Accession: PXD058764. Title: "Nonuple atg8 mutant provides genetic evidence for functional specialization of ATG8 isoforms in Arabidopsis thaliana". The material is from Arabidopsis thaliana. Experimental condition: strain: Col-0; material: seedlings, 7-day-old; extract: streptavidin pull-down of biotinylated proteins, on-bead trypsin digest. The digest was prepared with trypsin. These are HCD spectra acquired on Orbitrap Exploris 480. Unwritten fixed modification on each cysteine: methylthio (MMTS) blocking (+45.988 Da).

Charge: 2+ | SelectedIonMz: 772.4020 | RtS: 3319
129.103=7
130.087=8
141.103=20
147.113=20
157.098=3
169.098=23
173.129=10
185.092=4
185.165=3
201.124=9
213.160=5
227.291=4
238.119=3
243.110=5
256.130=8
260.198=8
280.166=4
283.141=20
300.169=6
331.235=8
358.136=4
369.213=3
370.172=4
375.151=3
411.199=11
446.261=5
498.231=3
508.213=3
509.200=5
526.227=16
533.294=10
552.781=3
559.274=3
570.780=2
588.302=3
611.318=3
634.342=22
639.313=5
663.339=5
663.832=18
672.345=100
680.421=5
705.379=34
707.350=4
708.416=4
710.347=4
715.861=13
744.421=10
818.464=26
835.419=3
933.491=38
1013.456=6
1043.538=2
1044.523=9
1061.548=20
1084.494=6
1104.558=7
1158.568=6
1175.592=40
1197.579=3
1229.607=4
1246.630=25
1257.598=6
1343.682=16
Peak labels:
129.103: y1-H2O+
130.087: y1-NH3+
141.103: internal-PA-CO
147.113: y1+
157.098: internal-SP-CO
169.098: internal-PA
173.129: a2+
185.092: internal-SP
201.124: b2+
238.119: internal-SPA-H2O
243.110: internal-NQ
256.130: internal-SPA
260.198: y2+
280.166: b3-H2O+
283.141: internal-PAN
331.235: y3+
358.136: internal-NQD
369.213: b4+
370.172: internal-SPAN
375.151: internal-ATSD
411.199: internal-PANQ
446.261: y4+
526.227: internal-PANQD
533.294: y5+
588.302: y11++
611.318: b6+
634.342: y6+
639.313: internal-PANQDL
663.339: y13-H2O++
663.832: y13-NH3++
672.345: y13++
705.379: y7+
707.350: y14-NH3++
715.861: y14++
818.464: y8+
933.491: y9+
1043.538: y10-H2O+
1044.523: y10-NH3+
1061.548: y10+
1158.568: y11-NH3+
1175.592: y11+
1229.607: y12-NH3+
1246.630: y12+
1343.682: y13+
Matches: {"ISPANQDLATSDAIK": 0.50, "ISPANQDIATSDAIK": 0.50}
Mass alone cannot separate the I and L versions.